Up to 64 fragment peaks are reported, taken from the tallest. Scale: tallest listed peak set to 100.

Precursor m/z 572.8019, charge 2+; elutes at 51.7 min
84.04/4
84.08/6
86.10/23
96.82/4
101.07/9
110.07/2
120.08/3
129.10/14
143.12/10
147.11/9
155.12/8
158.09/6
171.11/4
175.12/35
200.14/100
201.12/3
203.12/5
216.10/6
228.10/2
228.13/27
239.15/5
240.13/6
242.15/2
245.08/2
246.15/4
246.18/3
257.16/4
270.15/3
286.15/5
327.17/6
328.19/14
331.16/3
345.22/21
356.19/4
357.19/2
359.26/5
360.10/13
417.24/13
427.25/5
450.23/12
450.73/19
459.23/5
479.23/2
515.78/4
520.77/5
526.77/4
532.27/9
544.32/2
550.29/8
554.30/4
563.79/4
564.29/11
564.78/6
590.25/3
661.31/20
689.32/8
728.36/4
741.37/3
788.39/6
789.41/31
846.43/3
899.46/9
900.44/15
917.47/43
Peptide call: (+57.02)-GIQKEDIER 0.80; alternatively something else 0.20
Fragment matches:
- 175.12: y1
- 417.24: y3
- 532.27: y4
- 661.31: y5
- 331.16: y5^2
- 789.41: y6
- 917.47: y7
- 459.23: y7^2
- 515.78: y8^2
- 228.13: b2
- 356.19: b3
- 728.36: b6
- 158.09: y1-17
- 286.15: y2-18
- 899.46: y7-18
- 900.44: y7-17
- 450.23: y7-18^2
- 450.73: y7-17^2
- 200.14: a2
- 563.79: prec-18^2
- 564.29: prec-17^2
- 242.15: internal IQ
- 245.08: internal ED
- 257.16: internal QK
- 84.04: imm E-18
- 84.08: imm K-17
- 86.10: imm L/I
- 101.07: imm Q

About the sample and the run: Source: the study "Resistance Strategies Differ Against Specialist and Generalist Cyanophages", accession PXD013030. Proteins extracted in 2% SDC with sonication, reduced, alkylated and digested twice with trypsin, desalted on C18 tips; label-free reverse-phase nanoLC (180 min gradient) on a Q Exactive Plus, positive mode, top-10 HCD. Conditions of this sample: organism: Synechococcus; treatment: uninfected. The sample was digested using trypsin. These are HCD spectra.